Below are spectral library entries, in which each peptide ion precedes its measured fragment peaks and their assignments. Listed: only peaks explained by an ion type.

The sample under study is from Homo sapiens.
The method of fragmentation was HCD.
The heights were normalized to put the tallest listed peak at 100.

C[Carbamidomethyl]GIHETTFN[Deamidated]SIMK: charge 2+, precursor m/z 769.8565
{104.053, 21} [imm. M]
{110.072, 65} [imm. H]
{120.081, 17} [imm. F]
{129.102, 49} [y1-H2O+]
{130.086, 40} [y1-NH3+]
{133.043, 9} [a1+]
{147.113, 77} [y1+]
{218.060, 34} [b2+]
{267.109, 30} [internal-HE]
{278.153, 100} [y2+]
{303.149, 21} [a3+]
{331.144, 31} [b3+]
{391.237, 17} [y3+]
{440.207, 25} [a4+]
{468.204, 48} [b4+]
{478.271, 74} [y4+]
{569.250, 18} [a5+]
{593.298, 51} [y5+]
{597.249, 41} [b5+]
{604.784, 93} [y10++]
{698.293, 23} [b6+]
{740.361, 17} [y6+]
{760.845, 48} [prec-H2O++]
{761.345, 91} [prec-NH3++]
{781.325, 18} [b7-H2O+]
{799.341, 17} [b7+]
{928.401, 17} [b8-H2O+]
{942.461, 60} [y8+]
{1053.489, 17} [y9-H2O+]
{1061.429, 27} [b9+]
{1071.509, 34} [y9+]
{1130.455, 25} [b10-H2O+]
{1148.478, 29} [b10+]
{1208.554, 36} [y10+]
{1243.524, 15} [b11-H2O+]
{1392.573, 15} [b12+]
Confidence: 99%